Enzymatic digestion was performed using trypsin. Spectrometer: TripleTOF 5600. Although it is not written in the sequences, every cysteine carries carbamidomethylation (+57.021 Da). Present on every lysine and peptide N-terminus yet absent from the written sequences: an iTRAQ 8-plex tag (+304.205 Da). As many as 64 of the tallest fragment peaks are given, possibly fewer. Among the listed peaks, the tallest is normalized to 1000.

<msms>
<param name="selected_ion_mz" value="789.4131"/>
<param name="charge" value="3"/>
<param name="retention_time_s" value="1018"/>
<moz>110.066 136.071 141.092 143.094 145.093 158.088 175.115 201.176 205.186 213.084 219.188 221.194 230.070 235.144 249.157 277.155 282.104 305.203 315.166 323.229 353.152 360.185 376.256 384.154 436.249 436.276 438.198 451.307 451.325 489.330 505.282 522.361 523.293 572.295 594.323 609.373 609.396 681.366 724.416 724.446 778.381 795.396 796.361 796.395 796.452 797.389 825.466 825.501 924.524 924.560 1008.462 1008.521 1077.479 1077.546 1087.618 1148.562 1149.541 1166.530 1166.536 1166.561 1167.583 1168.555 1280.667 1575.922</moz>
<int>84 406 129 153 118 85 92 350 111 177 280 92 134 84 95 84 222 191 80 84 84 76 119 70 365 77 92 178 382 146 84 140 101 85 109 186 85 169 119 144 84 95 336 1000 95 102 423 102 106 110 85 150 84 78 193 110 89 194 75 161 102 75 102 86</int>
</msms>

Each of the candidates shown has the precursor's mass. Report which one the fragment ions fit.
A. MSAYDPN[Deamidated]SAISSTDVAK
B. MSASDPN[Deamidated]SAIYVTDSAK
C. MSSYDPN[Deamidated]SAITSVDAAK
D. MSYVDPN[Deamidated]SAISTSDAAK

Answer: B
The b and y ions that match come to 6 for A, 14 for B, 4 for C and 4 for D.

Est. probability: 95%
Assigned peaks: 305.203 is y3^2+ | 436.249 is b1 | 451.325 is y1 | 505.282 is b2-H2O | 522.361 is y2 | 523.293 is b2 | 594.323 is b3 | 609.396 is y3 | 681.366 is b4 | 724.416 is y4 | 778.381 is b5-H2O | 796.395 is b5 | 825.466 is y5 | 924.524 is y6 | 1008.462 is b7 | 1077.479 is b8-H2O | 1087.618 is y7 | 1166.530 is b9